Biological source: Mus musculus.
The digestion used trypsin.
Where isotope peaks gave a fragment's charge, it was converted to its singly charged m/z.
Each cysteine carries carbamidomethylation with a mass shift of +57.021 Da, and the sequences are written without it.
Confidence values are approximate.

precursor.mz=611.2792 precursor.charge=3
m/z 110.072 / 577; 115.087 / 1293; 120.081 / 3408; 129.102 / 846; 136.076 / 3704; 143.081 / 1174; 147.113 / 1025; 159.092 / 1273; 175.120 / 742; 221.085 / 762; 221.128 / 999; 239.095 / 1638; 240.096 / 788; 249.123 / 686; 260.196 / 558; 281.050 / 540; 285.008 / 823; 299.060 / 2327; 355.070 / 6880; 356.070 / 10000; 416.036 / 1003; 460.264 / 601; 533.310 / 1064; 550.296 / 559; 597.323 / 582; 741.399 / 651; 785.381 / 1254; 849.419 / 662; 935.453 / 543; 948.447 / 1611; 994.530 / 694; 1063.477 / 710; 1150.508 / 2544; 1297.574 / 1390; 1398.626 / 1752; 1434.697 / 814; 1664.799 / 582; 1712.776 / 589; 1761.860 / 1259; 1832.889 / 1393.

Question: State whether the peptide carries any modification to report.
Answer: None.

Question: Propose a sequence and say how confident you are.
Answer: AASGFTFSDYGMHWVR, 99%

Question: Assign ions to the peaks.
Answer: 175.120 = y1, 460.264 = y3, 597.323 = y4, 785.381 = y6, 948.447 = y7, 1063.477 = y8, 1150.508 = y9, 1297.574 = y10, 1398.626 = y11, 143.081 = b2, 115.087 = a2, 110.072 = immonium H, 120.081 = immonium F, 136.076 = immonium Y, 159.092 = immonium W

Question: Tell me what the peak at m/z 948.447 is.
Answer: The m/z 948.447 peak is y7, meaning the last 7 residues (YGMHWVR), charge 1+.

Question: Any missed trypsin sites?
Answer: None.

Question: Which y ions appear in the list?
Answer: y1, y3, y4, y6, y7, y8, y9, y10 and y11.